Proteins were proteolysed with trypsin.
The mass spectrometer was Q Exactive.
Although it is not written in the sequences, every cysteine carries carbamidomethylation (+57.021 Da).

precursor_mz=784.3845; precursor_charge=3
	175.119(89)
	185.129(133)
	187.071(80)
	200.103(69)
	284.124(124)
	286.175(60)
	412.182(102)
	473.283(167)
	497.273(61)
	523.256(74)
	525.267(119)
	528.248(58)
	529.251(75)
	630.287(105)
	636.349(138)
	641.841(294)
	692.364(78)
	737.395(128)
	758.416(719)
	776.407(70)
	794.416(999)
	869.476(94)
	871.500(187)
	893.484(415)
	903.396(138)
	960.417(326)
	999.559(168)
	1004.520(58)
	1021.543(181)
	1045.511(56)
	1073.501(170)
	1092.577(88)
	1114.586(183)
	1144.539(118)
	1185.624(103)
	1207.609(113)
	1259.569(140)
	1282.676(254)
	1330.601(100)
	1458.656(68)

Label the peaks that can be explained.
794.416 y8, 893.484 y9, 960.417 b9, 1021.543 y10, 1073.501 b10, 473.283 y5, 1259.569 b12, 636.349 y6, 903.396 b8, 737.395 y7, 1144.539 b11, 1207.609 y12, 630.287 b12++, 1330.601 b13, 175.119 y1, 1092.577 y11, 187.071 int. AD, 529.251 b4, 776.407 y8-H2O, 200.103 int. AQ, 1458.656 b14, 528.248 b10-H2O++, 1004.520 y10-NH3, 1045.511 a10

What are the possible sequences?
WRADGTTDGLADAQVGTYGAVAR [very strong, 99%]
Probable co-eluting peptide: ALTPADGALPQVTASR (2+), giving 185.129 b2, 286.175 b3, 758.416 y7, 871.500 y8, 999.559 y10, 1114.586 y11, 1185.624 y12, 1282.676 y13